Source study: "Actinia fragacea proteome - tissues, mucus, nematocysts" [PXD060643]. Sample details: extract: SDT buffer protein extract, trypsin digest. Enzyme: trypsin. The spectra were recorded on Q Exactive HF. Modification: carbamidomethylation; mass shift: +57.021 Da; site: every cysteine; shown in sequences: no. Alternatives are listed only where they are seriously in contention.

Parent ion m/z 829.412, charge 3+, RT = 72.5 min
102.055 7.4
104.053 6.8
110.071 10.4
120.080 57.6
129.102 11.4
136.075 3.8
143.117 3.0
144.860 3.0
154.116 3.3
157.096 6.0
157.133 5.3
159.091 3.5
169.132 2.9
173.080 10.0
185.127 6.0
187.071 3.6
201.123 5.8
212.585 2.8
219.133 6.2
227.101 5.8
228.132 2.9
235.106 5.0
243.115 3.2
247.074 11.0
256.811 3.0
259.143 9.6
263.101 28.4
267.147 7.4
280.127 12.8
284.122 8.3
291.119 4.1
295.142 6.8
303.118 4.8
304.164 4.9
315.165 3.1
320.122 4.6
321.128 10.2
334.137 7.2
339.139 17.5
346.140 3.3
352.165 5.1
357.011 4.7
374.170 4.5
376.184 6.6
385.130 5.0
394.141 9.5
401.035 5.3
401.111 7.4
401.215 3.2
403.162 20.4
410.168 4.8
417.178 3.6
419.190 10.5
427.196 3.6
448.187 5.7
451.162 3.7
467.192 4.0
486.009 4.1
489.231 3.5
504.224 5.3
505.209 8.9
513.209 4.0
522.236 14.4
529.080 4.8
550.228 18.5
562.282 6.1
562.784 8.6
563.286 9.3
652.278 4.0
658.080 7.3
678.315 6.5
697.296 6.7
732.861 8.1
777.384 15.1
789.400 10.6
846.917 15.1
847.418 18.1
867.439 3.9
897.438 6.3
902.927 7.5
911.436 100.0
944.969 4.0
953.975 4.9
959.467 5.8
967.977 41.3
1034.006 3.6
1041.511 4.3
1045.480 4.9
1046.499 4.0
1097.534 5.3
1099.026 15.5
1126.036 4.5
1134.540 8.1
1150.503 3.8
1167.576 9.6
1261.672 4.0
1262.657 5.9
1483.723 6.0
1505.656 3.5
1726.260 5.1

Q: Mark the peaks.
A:
- 219.13: y2
- 339.14: b3
- 678.32: b6
- 777.38: b7
- 1167.58: b11
- 732.86: b14++
- 789.40: b15++
- 846.92: b16++
- 911.44: b17++
- 967.98: b18++
- 1041.51: b19++
- 1099.03: b20++
- 1134.54: b21++
- 201.12: y2-H2O
- 321.13: b3-H2O
- 902.93: b17-NH3++
- 959.47: b18-NH3++
- 1126.04: b21-NH3++
- 129.10: internal VG-CO
- 157.10: internal VG
- 157.13: internal AI-CO
- 185.13: internal AI
- 187.07: internal DA
- 235.11: internal FD-CO
- 263.10: internal FD
- 334.14: internal FDA
- 376.18: internal IFD
- 102.06: immonium E
- 110.07: immonium H
- 120.08: immonium F
- 847.42: b16++ isotope

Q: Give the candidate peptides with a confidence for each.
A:
- NSHPIEVPVGHPAEIDEIFDAIS, confident

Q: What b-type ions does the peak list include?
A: b3, b6, b7, b11, b14, b15, b16, b17, b18, b19, b20 and b21.

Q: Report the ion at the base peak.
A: The ion observed at m/z 911.436 is b17++. It represents the first 17 residues (NSHPIEVPVGHPAEIDE), charge 2+.

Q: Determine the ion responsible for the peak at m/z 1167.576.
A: The peak at m/z 1167.576 is the ion b11, which here means the first 11 residues (NSHPIEVPVGH), charge 1+.

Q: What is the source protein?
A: Aminopeptidase (LOC116307796, A0A6P8J852, Actinia tenebrosa), residues 413 to 435.